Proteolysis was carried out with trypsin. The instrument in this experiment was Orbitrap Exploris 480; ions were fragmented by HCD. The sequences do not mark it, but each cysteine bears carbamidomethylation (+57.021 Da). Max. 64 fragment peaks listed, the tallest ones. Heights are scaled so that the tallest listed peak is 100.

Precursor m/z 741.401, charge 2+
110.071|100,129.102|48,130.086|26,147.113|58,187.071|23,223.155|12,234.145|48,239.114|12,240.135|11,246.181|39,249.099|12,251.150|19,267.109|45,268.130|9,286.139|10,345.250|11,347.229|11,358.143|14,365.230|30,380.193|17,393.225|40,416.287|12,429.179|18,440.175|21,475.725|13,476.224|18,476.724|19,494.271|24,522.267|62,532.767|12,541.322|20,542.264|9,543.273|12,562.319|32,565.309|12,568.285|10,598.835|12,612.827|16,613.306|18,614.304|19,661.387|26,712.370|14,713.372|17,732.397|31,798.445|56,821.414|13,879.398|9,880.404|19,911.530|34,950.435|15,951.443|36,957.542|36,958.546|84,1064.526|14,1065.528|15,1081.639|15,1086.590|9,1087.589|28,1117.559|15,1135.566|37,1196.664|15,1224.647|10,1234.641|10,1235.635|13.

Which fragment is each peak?
y(1) 147.113, y(2) 234.145, y(3) 347.229, y(5) 562.319, y(6) 661.387, y(7) 798.445, y(8) 911.530, y(10) 1081.639, y(10)^2+ 541.322, y(11) 1196.664, y(11)^2+ 598.835, b(2) 187.071, b(3) 286.139, b(8) 821.414, b(11) 1135.566, b(11)^2+ 568.285, y(1)-H2O 129.102, y(1)-NH3 130.086, b(3)-H2O 268.130, b(5)-H2O 440.175, b(11)-H2O 1117.559, p-H2O^2+ 732.397, int(LH-CO) 223.155, int(LH) 251.150, immonium H 110.071

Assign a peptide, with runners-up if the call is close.
EGVDGLLHVSQISK [very high]
Looks chimeric with: AALHEPMEALAVVK, 2+, precursor 739.91. Ions: y(2) 246.181, y(3) 345.250, b(4) 393.225, y(4) 416.287, b(5) 522.267, b(8) 879.398, b(9) 950.435, y(9) 957.542, y(10) 1086.590